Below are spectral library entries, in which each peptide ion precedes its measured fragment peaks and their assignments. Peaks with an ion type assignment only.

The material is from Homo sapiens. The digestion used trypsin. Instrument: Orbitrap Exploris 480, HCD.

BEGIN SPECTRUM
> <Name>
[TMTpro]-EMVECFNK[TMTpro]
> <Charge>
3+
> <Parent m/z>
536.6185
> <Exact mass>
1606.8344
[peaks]
120.081|999 = imm(F)
201.123|15 = int VE-CO
205.064|21 = int EC-CO
215.048|41 = int EC-H2O
223.090|110 = int CF-CO
229.119|17 = int VE
233.059|13 = int EC
251.085|23 = int CF
262.119|30 = int FN
305.214|261 = cleaved tag
406.262|45 = a(1)
434.257|513 = b(1)
451.320|263 = y(1)
547.288|11 = b(2)-H2O
548.336|86 = y(2)-NH3
565.297|687 = b(2)
565.361|279 = y(2)
636.370|82 = a(3)
664.366|360 = b(3)
695.403|15 = y(3)-NH3
712.432|37 = y(3)
765.415|29 = a(4)
793.407|166 = b(4)
815.442|27 = y(4)
868.421|23 = a(5)
896.415|75 = b(5)
END SPECTRUM
Conf.: confident, 99%

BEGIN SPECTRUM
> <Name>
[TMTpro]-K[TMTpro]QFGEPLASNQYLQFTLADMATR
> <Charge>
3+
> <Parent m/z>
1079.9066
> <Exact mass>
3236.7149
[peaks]
120.081|525 = imm(F)
136.076|463 = imm(Y)
158.093|170 = y(1)-NH3
175.119|705 = y(1)
202.082|129 = int SN
243.110|139 = int NQ
305.214|304 = cleaved tag
478.243|999 = y(4)
599.857|787 = b(5)(2+)
648.385|366 = b(6)(2+)
664.305|232 = y(6)
704.926|376 = b(7)(2+)
737.516|224 = b(1)
740.444|198 = b(8)(2+)
777.394|198 = y(7)
878.440|306 = y(8)
1025.506|338 = y(9)
1136.545|230 = y(10)-NH3
1153.570|482 = y(10)
1198.711|207 = b(5)
1266.651|306 = y(11)
END SPECTRUM
Conf.: confident, 99%